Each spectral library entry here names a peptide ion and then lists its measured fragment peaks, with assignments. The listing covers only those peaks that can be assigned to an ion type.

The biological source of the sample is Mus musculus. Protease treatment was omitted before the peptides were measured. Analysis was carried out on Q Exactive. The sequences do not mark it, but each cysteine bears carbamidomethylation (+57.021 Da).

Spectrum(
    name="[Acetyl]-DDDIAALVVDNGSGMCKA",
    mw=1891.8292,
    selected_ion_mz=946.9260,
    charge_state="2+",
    peakList={104.053: (3, "M immonium"), 158.044: (5, "b1"), 201.123: (6, "y2-17"), 218.148: (7, "y2"), 229.120: (3, "internal DI"), 231.061: (13, "internal DD"), 273.071: (7, "b2"), 289.133: (9, "internal CK"), 370.089: (4, "b3-18"), 378.179: (17, "y3"), 388.098: (38, "b3"), 473.190: (26, "a4"), 501.183: (57, "b4"), 566.245: (5, "y5"), 572.219: (100, "b5"), 643.260: (52, "b6"), 710.291: (8, "y7"), 756.339: (5, "b7"), 824.328: (7, "y8"), 939.355: (15, "y9"), 1038.429: (26, "y10"), 1137.490: (15, "y11"), 1250.580: (10, "y12"), 1392.667: (10, "y14")}
)
ID confidence: firm, 99%